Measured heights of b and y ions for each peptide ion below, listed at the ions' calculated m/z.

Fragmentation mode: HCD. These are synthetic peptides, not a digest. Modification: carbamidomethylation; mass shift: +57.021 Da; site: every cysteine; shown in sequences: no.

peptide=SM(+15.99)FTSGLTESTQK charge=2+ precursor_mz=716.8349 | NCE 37
- 147.113	0.110 y1
- 235.075	1.000 b2
- 275.171	0.140 y2
- 376.219	0.200 y3
- 382.143	0.190 b3
- 463.251	0.410 y4
- 483.191	0.030 b4
- 592.294	0.190 y5
- 693.341	0.330 y6
- 806.425	0.090 y7
- 863.447	0.290 y8
- 950.479	0.480 y9
- 1051.527	0.270 y10
- 1198.595	0.290 y11

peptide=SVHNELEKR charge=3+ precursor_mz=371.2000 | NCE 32
- 152.111	0.010 y2^2
- 175.119	0.830 y1
- 187.108	0.120 b2
- 273.174	0.110 y4^2
- 284.130	0.020 b5^2
- 303.214	1.000 y2
- 324.167	0.200 b3
- 337.695	0.020 y5^2
- 394.717	0.140 y6^2
- 432.257	0.740 y3
- 438.210	0.150 b4
- 463.246	0.940 y7^2
- 512.780	0.020 y8^2
- 545.341	0.340 y4
- 567.252	0.230 b5
- 674.383	0.380 y5
- 788.426	0.870 y6

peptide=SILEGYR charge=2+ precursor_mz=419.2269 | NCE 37
- 175.119	0.340 y1
- 201.123	0.240 b2
- 338.182	0.030 y2
- 395.204	0.620 y3
- 524.246	0.470 y4
- 637.330	1.000 y5

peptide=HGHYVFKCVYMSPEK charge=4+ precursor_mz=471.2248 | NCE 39
- 147.113	0.443 y1
- 166.577	0.114 b3^2
- 187.108	0.038 y3^2
- 195.088	0.633 b2
- 248.109	0.165 b4^2
- 276.155	0.190 y2
- 297.643	0.127 b5^2
- 332.147	0.671 b3
- 343.829	0.063 b8^3
- 371.177	0.089 b6^2
- 373.208	1.000 y3
- 460.240	0.583 y4
- 495.210	0.456 b4
- 515.240	0.152 b8^2
- 591.281	0.215 y5
- 594.278	0.380 b5
- 741.347	0.253 b6
- 754.344	0.190 y6
- 755.342	0.063 b12^2
- 869.442	0.038 b7
- 1013.443	0.038 y8

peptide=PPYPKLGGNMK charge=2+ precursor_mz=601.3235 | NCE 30
- 147.113	0.380 y1
- 195.113	0.110 b2
- 278.153	0.100 y2
- 358.176	0.240 b3
- 422.739	0.220 y8^2
- 449.218	0.020 y4
- 462.751	0.030 b9^2
- 504.271	0.210 y9^2
- 506.239	0.130 y5
- 528.271	0.030 b10^2
- 552.797	0.690 y10^2
- 619.323	0.130 y6
- 696.408	0.030 b6
- 747.418	0.070 y7
- 844.471	1.000 y8
- 924.494	0.130 b9
- 1007.534	0.250 y9
- 1055.534	0.200 b10
- 1104.587	0.350 y10

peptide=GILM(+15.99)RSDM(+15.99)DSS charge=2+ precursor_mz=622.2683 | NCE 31
- 106.050	0.210 y1
- 171.113	1.000 b2
- 193.082	0.710 y2
- 284.197	0.640 b3
- 308.109	0.160 y3
- 526.231	0.430 b9^2
- 537.216	0.510 y9^2
- 569.747	0.490 b10^2
- 587.333	0.310 b5
- 674.365	0.200 b6
- 789.392	0.540 b7
- 813.304	0.500 y7
- 936.428	0.560 b8
- 960.340	0.790 y8
- 1051.455	0.680 b9
- 1073.424	0.840 y9

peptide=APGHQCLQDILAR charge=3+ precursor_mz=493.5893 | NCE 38
- 169.097	0.060 b2
- 175.119	0.560 y1
- 246.122	0.060 b5^2
- 246.156	0.310 y2
- 326.137	0.030 b6^2
- 359.240	0.670 y3
- 363.178	0.080 b4
- 382.679	0.020 b7^2
- 472.324	0.830 y4
- 491.236	0.130 b5
- 587.351	1.000 y5
- 651.267	0.190 b6
- 704.362	0.030 y12^2
- 715.410	0.460 y6
- 764.351	0.100 b7
- 828.494	0.100 y7
- 988.524	0.140 y8
- 1007.436	0.060 b9
- 1116.583	0.120 y9

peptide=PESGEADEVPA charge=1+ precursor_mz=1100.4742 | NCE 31
- 187.108	0.120 y2
- 227.103	0.420 b2
- 314.135	0.340 b3
- 371.156	0.140 b4
- 500.199	0.670 b5
- 571.236	0.580 b6
- 686.263	1.000 b7
- 815.305	0.980 b8
- 914.374	0.420 b9

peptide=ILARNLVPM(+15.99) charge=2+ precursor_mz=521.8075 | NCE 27
- 166.053	0.090 y1
- 227.175	0.020 b2
- 263.106	1.000 y2
- 341.224	0.010 b6^2
- 362.174	0.020 y3
- 465.266	0.010 y8^2
- 681.441	0.060 b6
- 780.509	0.930 b7
- 816.440	0.040 y7

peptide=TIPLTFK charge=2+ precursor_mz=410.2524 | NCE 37
- 147.113	0.600 y1
- 215.139	0.210 b2
- 294.181	1.000 y2
- 303.186	0.090 y5^2
- 312.192	0.490 b3
- 395.229	0.560 y3
- 508.313	0.230 y4
- 605.366	0.290 y5

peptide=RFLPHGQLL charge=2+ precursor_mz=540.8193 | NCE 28
- 245.186	0.080 y2
- 304.177	0.020 b2
- 326.190	0.060 b5^2
- 354.701	0.080 b6^2
- 417.261	0.220 b3
- 418.730	1.000 b7^2
- 430.266	0.020 y4
- 475.272	0.550 b8^2
- 514.314	0.040 b4
- 567.325	0.030 y5
- 651.373	0.240 b5
- 664.378	0.130 y6
- 708.394	0.080 b6
- 836.453	0.080 b7